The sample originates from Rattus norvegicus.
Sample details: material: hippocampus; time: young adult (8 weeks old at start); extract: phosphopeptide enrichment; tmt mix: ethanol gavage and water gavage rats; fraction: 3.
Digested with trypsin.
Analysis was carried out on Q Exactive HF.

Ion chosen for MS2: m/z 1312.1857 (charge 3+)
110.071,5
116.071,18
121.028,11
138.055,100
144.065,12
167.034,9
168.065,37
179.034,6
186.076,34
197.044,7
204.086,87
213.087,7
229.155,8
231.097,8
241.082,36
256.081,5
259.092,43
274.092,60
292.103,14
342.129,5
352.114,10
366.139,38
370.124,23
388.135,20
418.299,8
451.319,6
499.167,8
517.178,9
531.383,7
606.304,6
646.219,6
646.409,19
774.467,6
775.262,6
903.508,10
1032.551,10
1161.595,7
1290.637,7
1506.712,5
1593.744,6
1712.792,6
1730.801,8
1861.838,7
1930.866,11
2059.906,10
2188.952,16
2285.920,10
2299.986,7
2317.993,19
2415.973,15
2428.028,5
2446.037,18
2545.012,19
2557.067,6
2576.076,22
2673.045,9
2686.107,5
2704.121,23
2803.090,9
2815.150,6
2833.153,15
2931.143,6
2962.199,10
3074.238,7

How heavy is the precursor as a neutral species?
Computed: 3933.535 Da. Method: (m/z − 1.00728) × 3.

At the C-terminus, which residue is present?
Residue: proline (P).

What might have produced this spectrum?
[+304.2071]-LLDQEEEESESHMS[+79.9663]EEEEEEEEEEEEELP [almost certain]

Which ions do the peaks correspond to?
110.071 is imm. H | 116.071 is y_1 | 229.155 is y_2 | 370.124 is int(EEE-H2O) | 388.135 is int(EEE) | 418.299 is b_1 | 517.178 is int(EEEE) | 531.383 is b_2 | 646.409 is b_3 | 774.467 is b_4 | 903.508 is b_5 | 1032.551 is b_6 | 1161.595 is b_7 | 1290.637 is b_8 | 1506.712 is b_10 | 1593.744 is b_11 | 1712.792 is b_12-H2O | 1730.801 is b_12 | 1861.838 is b_13 | 1930.866 is b_14-H3PO4 | 2059.906 is b_15-H3PO4 | 2188.952 is b_16-H3PO4 | 2317.993 is b_17-H3PO4 | 2415.973 is b_17 | 2545.012 is b_18 | 2576.076 is b_19-H3PO4 | 2803.090 is b_20